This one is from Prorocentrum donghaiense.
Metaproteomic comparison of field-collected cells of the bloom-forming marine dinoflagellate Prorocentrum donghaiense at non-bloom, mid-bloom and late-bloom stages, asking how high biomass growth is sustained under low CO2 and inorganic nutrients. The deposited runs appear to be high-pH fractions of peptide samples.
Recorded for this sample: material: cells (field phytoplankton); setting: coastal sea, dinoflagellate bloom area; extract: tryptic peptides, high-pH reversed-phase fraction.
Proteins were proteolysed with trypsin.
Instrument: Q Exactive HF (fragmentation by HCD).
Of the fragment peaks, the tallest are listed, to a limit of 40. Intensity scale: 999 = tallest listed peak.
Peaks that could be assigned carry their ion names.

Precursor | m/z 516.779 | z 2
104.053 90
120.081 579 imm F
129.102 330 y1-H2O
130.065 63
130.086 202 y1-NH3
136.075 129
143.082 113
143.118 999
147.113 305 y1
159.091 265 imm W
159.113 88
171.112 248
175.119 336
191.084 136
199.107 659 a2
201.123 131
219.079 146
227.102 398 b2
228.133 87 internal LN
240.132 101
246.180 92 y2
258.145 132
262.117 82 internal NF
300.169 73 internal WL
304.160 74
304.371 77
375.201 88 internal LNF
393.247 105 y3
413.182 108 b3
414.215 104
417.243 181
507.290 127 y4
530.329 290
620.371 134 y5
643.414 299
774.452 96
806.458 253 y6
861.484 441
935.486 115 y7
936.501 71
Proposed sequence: PEWLNFVK (99%)
Mods: none | Chemical formula: C51H73N11O12 | Calculated mass: 1031.5440 Da | Explained intensity: 48% | Cleavages seen: 7 of 7 | Measured neutral mass: 1031.543 Da